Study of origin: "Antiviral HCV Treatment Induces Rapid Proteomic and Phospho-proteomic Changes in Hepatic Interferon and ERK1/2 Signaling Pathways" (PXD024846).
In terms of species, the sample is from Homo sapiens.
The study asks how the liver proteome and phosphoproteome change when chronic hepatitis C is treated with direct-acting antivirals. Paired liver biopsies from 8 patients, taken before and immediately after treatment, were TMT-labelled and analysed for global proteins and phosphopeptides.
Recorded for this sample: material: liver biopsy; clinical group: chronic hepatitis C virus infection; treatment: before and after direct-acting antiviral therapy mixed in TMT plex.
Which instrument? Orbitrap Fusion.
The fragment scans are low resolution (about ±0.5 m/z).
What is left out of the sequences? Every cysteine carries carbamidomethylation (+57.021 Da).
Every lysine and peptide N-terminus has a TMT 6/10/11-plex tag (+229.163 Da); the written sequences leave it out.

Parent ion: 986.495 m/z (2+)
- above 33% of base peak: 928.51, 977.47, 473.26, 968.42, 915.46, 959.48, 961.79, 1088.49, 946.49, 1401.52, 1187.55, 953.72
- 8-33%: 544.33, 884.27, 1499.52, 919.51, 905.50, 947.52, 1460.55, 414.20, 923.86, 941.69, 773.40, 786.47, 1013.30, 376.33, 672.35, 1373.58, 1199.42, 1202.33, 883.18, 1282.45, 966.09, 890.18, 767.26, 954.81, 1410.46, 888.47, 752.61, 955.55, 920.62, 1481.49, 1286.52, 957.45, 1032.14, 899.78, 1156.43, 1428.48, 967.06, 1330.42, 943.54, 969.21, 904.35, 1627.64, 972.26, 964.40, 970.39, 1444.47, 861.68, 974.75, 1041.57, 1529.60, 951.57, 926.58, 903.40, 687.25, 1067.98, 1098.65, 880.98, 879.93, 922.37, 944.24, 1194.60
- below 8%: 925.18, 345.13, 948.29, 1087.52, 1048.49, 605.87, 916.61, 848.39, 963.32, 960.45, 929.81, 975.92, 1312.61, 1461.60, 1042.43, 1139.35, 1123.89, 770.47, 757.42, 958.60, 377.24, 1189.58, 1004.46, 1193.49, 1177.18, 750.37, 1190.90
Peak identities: y1+ +K 376.33; y2+ +P 473.26; y3+ +A 544.33; y4+ +Q 672.35; y5+ +T 773.40; y6+ +W 959.48; y7+ +E 1088.49; y8+ +V 1187.55; y9+ +V 1286.52; y10+ +S 1373.58; y11+ +S 1460.55; y12+ +S[Phospho] 1627.64; b1+ +D 345.13; b6+ 884.27; b7+ +E 1013.30; b8+ +W 1199.42; b10+ +TQ 1428.48; b11+ +A 1499.52; b2-H3PO4+ 414.20; b5-H3PO4+ 687.25; b5-H2O+ 767.26; b7-H3PO4+ 915.46; b9-H2O+ 1282.45; b10-H2O+ 1410.46; b11-H3PO4+ 1401.52; b11-H2O+ 1481.49; parent-H2O++ 977.47; b7-H3PO4+ M+1 916.61; y6+ M+1 960.45; y11+ M+1 1461.60
Rank 1: DS[Phospho]SSVVEWTQAPK
Probability: 0.65
Lower-ranked matches: DSS[Phospho]SVVEWTQAPK - 0.15; DSSS[Phospho]VVEWTQAPK - 0.15
Too few site-determining ions to place the modification firmly.
Source protein: TBC1 domain family member 15 (TBC1D15, Q8TC07); Location: 69-81; Taxon: Homo sapiens; Neutral mass: 1970.975 Da